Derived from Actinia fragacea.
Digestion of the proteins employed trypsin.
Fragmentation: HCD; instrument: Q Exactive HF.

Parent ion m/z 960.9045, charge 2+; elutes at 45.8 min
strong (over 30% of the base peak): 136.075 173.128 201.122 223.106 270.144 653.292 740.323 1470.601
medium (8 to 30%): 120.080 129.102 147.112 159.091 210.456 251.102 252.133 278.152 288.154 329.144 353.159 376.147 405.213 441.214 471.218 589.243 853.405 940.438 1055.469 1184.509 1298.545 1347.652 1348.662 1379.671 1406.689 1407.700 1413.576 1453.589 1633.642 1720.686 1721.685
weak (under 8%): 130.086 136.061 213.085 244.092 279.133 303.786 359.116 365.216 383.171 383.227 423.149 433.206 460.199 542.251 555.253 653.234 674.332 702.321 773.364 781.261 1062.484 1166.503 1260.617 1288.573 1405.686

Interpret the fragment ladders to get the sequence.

The precursor at m/z 960.9045, charge 2+, has a neutral mass of 1919.794 Da.

y series, C-terminal end first, starting from the mass of water plus a proton (19.018):
y1 147.112: +128.094 = K
y2 278.152: +131.040 = M
y3 441.214: +163.062 = Y
y5 653.292: +212.078 = a gap, perhaps D + P
y6 740.323: +87.031 = S
y7 853.405: +113.082 = L/I
y8 940.438: +87.033 = S
y9 1055.469: +115.031 = D
y10 1184.509: +129.040 = E
y11 1298.545: +114.036 = N
y12 1413.576: +115.031 = D
y13 1470.601: +57.025 = G
y15 1720.686: +250.085 = a gap, perhaps S + Y
Last y ion to whole peptide (MH+): 200.12 = a gap, perhaps L/I + S, or T + V

b fragments, read from the N-terminus, starting with one proton (1.007):
b2 201.122: +200.115 = a gap, perhaps L/I + S, or T + V
b3 288.154: +87.032 = S

Between the cleavages of b 288.154 and y 1470.601, by the precursor mass: 163.05 = Y

Combined: [gap 200.115]SYGDNEDSLS[gap 212.078]YMK. These steps give only the mass of each gap. Leu and Ile weigh the same, so both are written L.

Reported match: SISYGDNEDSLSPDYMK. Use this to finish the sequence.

200.115 Da is SI, whose residues add up to 200.116.
212.078 Da is PD, whose residues add up to 212.080.
Its calculated mass is 1919.809 Da, and the precursor gives 1919.794.

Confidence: 99%
Assigned peaks: 147.112 -> y1; 278.152 -> y2; 441.214 -> y3; 653.292 -> y5; 740.323 -> y6; 853.405 -> y7; 940.438 -> y8; 1055.469 -> y9; 1184.509 -> y10; 1298.545 -> y11; 1413.576 -> y12; 1470.601 -> y13; 1720.686 -> y15; 201.122 -> b2; 288.154 -> b3; 129.102 -> y1-H2O; 130.086 -> y1-NH3; 1166.503 -> y10-H2O; 270.144 -> b3-H2O; 433.206 -> b4-H2O; 173.128 -> a2; 213.085 -> internal PD; 223.106 -> internal SY-CO; 244.092 -> internal NE; 251.102 -> internal SY; 359.116 -> internal DNE; 376.147 -> internal PDY; 423.149 -> internal SYGD; 136.075 -> imm(Y); 1721.685 -> y15 isotope